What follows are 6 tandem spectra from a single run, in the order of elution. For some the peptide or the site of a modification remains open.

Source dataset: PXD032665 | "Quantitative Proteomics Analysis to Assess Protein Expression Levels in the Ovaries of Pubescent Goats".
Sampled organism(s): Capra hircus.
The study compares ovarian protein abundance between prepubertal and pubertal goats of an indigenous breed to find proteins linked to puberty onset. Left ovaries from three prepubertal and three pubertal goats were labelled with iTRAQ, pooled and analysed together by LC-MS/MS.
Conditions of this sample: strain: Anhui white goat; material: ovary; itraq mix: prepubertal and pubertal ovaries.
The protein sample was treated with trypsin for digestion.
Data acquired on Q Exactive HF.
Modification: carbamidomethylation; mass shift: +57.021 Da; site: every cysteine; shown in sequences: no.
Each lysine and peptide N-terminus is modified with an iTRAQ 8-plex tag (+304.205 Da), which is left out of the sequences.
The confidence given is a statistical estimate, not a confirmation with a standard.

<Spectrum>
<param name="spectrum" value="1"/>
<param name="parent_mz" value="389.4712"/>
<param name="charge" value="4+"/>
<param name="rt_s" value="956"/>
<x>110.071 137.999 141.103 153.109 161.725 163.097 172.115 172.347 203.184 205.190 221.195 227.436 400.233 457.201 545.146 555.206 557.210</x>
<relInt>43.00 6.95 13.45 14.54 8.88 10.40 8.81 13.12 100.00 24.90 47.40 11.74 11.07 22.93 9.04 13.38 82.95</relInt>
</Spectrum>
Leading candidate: not identified

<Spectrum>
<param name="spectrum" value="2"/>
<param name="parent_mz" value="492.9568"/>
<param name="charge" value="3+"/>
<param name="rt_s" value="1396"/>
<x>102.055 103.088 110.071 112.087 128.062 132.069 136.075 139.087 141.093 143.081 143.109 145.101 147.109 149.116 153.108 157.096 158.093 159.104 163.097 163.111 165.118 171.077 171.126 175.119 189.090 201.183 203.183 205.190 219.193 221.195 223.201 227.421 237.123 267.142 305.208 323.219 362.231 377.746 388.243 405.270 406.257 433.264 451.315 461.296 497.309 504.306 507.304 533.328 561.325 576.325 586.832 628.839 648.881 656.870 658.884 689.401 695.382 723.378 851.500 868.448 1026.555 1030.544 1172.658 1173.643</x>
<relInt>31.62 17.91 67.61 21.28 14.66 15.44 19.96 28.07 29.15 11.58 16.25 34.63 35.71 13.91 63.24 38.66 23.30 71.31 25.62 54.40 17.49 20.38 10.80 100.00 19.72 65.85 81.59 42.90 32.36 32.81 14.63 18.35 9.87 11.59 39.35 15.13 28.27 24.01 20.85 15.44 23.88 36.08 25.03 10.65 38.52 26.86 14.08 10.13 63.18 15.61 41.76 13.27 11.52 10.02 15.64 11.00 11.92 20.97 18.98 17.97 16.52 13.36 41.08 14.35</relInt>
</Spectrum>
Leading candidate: TTSEFKR
Confidence: low, 40%
Close rivals: anything else (low, 60%)
Identified fragments:
175.119	y1
377.746	y3^2+
406.257	b1
507.304	b2
723.378	b4
158.093	y1-NH3
433.264	y4-H2O^2+
576.325	b3-H2O
695.382	a4
102.055	imm E
112.087	imm R-NH3

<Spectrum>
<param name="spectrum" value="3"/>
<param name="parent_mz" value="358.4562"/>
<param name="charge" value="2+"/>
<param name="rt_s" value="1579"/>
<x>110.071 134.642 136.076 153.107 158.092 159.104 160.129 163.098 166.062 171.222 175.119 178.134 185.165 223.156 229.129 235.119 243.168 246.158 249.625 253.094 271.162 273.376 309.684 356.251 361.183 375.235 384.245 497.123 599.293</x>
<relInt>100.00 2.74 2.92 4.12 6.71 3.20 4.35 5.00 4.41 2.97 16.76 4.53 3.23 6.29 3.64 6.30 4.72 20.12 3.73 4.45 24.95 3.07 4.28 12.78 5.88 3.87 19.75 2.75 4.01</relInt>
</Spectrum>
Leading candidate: not identified

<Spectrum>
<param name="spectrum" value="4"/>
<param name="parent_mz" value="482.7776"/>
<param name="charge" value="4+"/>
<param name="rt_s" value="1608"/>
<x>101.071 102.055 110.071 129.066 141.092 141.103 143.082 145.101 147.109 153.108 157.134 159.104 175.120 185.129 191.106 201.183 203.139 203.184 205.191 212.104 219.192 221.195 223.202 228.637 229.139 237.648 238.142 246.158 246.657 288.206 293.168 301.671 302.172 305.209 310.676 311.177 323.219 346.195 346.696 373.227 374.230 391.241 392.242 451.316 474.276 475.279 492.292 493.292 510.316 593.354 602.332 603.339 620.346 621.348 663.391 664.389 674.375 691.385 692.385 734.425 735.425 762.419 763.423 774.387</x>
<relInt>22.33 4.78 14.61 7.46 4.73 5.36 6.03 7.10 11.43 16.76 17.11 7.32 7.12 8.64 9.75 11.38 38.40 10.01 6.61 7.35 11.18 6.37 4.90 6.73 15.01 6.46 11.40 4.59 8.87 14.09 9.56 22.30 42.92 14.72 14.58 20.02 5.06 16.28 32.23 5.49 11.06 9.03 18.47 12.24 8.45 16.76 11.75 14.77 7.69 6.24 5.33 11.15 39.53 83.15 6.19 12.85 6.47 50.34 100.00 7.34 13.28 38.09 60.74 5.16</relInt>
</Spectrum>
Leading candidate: no reliable match

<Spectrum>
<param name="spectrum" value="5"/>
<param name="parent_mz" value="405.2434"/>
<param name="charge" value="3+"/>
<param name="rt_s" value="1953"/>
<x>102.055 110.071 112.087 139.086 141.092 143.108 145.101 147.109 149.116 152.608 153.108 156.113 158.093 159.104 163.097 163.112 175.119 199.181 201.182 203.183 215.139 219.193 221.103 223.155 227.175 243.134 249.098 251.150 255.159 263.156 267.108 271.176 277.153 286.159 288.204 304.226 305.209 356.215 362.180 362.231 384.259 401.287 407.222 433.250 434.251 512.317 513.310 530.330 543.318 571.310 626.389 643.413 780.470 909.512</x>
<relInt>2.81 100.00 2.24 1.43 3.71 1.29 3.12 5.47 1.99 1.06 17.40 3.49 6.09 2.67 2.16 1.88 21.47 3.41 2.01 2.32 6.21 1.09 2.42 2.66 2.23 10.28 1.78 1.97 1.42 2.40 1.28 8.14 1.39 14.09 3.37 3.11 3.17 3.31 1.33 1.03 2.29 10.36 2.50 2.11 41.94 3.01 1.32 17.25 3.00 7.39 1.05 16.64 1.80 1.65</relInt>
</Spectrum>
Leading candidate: EHLELLR
Confidence: fairly high, 95%
PTMs: only the fixed ones
Precursor error: -4.1 ppm
Cleavages seen: 6 of 6
Identified fragments:
175.119	y1
288.204	y2
401.287	y3
530.330	y4
643.413	y5
780.470	y6
434.251	b1
571.310	b2
286.159	b2^2+
407.222	b4^2+
158.093	y1-NH3
271.176	y2-NH3
384.259	y3-NH3
512.317	y4-H2O
513.310	y4-NH3
626.389	y5-NH3
277.153	b2-H2O^2+
543.318	a2
199.181	int LL-CO
215.139	int LE-CO
223.155	int HL-CO
227.175	int LL
243.134	int LE
251.150	int HL
356.215	int LEL
102.055	imm E
110.071	imm H
112.087	imm R-NH3

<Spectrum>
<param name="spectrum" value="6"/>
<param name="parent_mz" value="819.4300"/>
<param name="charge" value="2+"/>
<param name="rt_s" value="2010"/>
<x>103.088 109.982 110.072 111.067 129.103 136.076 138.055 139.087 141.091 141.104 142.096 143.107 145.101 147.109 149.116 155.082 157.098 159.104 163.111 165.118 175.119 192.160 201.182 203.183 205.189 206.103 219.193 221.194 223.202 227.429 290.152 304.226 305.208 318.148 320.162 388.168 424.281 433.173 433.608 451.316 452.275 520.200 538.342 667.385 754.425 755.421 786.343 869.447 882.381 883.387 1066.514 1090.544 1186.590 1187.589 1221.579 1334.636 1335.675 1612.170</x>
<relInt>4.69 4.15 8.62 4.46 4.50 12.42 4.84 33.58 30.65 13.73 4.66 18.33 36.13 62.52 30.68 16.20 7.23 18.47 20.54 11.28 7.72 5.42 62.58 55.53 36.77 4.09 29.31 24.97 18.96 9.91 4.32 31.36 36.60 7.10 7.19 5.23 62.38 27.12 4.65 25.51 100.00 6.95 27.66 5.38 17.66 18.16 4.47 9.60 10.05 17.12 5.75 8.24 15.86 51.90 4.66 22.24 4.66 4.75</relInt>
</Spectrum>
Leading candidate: FPGYDSESK
Confidence: fairly high, 90%
PTMs: only the fixed ones
Precursor error: -6.3 ppm
Cleavages seen: 6 of 8
Identified fragments:
451.316	y1
538.342	y2
667.385	y3
754.425	y4
869.447	y5
1186.590	y8
452.275	b1
424.281	a1
433.173	int PGYD
520.200	int PGYDS
136.076	imm Y
305.208	cleaved tag